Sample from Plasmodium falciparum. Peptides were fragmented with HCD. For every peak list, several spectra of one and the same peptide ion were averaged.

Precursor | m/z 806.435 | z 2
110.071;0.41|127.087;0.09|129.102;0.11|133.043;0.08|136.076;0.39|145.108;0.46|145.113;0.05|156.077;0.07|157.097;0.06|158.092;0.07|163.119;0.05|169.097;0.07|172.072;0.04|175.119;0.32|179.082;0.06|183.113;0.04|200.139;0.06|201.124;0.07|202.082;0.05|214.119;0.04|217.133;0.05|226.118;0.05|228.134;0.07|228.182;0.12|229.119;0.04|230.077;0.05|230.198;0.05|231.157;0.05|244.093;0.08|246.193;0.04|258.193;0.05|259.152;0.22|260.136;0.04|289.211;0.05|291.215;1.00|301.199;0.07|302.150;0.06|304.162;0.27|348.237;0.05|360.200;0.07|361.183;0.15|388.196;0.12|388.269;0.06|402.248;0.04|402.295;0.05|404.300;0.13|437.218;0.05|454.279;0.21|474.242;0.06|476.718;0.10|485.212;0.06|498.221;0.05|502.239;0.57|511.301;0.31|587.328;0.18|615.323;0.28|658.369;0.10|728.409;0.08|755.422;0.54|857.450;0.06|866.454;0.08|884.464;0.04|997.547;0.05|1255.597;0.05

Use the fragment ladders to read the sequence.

Precursor (2+) at m/z 806.435: neutral mass 1610.855 Da.

y series read C-terminus first; origin at water plus a proton (19.018):
y1 291.215: +272.197 = K(+144.10)
y2 454.279: +163.064 = Y
y3 511.301: +57.022 = G
y4 658.369: +147.068 = F
y5 755.422: +97.053 = P
y6 884.464: +129.042 = E
y7 997.547: +113.083 = L/I
Difference between MH+ and the last y ion: 614.32 = an unassigned stretch

b ladder (N-terminus first), start = proton (1.007):
b1 259.152: +258.145 = N with the terminal +144.10
b2 388.196: +129.044 = E
b3 502.239: +114.043 = N
b4 615.323: +113.084 = L/I
b5 728.409: +113.086 = L/I
b6 857.450: +129.041 = E

The matching sequence is [+144.1021]-NENILEPFGYK[+144.1021], which has a calculated mass of 1610.855 Da. Caveat: nothing in these steps tells L from I.

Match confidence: 0.99
Fragment assignments: imm(Y) = 136.076 | cleaved tag = 145.108 | internal NI-CO = 200.139 | internal NI = 228.134 | a1 = 231.157 | internal EN = 244.093 | b1 = 259.152 | y1 = 291.215 | internal PFG = 302.150 | a2 = 360.200 | b2 = 388.196 | y2 = 454.279 | a3 = 474.242 | b3-NH3 = 485.212 | b3 = 502.239 | y3 = 511.301 | a4 = 587.328 | b4 = 615.323 | y4 = 658.369 | b5 = 728.409 | y5 = 755.422 | b6 = 857.450 | y6-H2O = 866.454 | y6 = 884.464 | y7 = 997.547